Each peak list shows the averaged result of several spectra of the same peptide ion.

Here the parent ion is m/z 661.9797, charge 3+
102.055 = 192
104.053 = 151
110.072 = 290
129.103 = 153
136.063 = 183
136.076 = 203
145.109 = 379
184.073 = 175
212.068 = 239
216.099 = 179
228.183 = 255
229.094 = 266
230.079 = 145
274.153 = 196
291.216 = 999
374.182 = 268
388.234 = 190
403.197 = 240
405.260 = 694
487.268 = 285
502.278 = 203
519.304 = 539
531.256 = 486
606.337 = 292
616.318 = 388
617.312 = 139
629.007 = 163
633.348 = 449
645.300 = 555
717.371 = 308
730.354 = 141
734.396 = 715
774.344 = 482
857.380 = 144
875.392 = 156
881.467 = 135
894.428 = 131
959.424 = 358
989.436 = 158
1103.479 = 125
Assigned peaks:
291.216: y1 +K(itraq4)
405.260: y2 +N
519.304: y3 +N
633.348: y4 +N
734.396: y5 +T
881.467: y6 +F
274.153: b1 +(itraq4)-E
403.197: b2 +E
531.256: b3 +Q
645.300: b4 +N
774.344: b5 +E
875.392: b6 +T
989.436: b7 +N
1103.479: b8 +N
388.234: y2-NH3
502.278: y3-NH3
616.318: y4-NH3
717.371: y5-NH3
857.380: b6-H2O
617.312: a4
216.099: int. TN
229.094: int. NN
102.055: imm(E)
145.109: whole tag
Proposed sequence: (itraq4)-EEQNETNNFTNNNK(itraq4) (99%)
Modifications: an iTRAQ 4-plex tag on the N-terminus and an iTRAQ 4-plex tag on K14 | Intensity explained: 71% | Cleavages seen: 13 of 13

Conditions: Sample source (organism): Plasmodium falciparum. These are HCD spectra.